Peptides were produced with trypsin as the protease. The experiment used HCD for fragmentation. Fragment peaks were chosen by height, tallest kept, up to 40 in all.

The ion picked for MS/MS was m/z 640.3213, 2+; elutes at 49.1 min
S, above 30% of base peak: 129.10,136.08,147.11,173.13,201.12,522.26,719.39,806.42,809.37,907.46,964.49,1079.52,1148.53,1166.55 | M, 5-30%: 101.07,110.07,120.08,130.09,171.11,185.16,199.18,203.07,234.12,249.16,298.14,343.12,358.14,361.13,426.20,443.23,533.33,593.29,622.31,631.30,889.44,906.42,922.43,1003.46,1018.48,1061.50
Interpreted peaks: 129.10 -> y1-H2O | 130.09 -> y1-NH3 | 147.11 -> y1 | 173.13 -> a2 | 201.12 -> b2 | 203.07 -> internal-SD | 298.14 -> b3-H2O | 361.13 -> internal-SDGT | 533.33 -> y5 | 719.39 -> y7 | 806.42 -> y8 | 907.46 -> y9 | 964.49 -> y10 | 1061.50 -> y11-H2O | 1079.52 -> y11 | 1148.53 -> y12-H2O | 1166.55 -> y12
Peptide matches:
#1 ISDGTSGESSLVK (prob. 0.99)
Calculated monoisotopic mass: 1278.6303 Da
Matched intensity: 60%
Bond coverage: 8 of 12